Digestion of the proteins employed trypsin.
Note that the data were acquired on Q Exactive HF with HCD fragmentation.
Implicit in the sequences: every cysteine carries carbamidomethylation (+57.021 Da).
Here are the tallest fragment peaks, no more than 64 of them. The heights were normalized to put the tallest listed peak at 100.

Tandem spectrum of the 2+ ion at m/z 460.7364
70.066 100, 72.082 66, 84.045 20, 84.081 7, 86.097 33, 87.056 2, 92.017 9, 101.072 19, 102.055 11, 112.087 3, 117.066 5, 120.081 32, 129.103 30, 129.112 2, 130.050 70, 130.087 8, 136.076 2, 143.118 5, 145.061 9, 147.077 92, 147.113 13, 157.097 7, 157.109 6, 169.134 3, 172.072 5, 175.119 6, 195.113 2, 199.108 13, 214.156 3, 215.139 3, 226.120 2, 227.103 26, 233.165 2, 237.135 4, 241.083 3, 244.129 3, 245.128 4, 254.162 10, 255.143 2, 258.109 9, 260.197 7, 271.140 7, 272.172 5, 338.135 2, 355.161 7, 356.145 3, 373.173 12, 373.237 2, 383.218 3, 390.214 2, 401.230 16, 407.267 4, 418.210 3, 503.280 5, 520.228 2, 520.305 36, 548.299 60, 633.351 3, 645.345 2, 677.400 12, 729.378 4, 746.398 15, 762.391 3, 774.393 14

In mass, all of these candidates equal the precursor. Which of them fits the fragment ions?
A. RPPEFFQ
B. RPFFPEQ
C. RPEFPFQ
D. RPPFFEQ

The answer is RPFFPEQ, option B. Per candidate, the matched b and y ions number 3 for A, 7 for B, 3 for C and 4 for D.

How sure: 0.95
Peaks accounted for: [(70.066, "immonium P"), (147.077, "y1"), (130.050, "y1-17"), (548.299, "b4"), (520.305, "a4"), (120.081, "immonium F"), (227.103, "internal PE"), (84.045, "immonium E-18"), (101.072, "immonium Q"), (401.230, "b3"), (746.398, "a6"), (774.393, "b6"), (199.108, "internal PE-28"), (373.173, "y3"), (102.055, "immonium E"), (254.162, "b2"), (258.109, "y2-18"), (355.161, "y3-18"), (245.128, "internal PF"), (237.135, "b2-17"), (112.087, "immonium R-17"), (383.218, "b3-18"), (356.145, "y3-17"), (373.237, "a3"), (129.112, "a1"), (645.345, "b5")]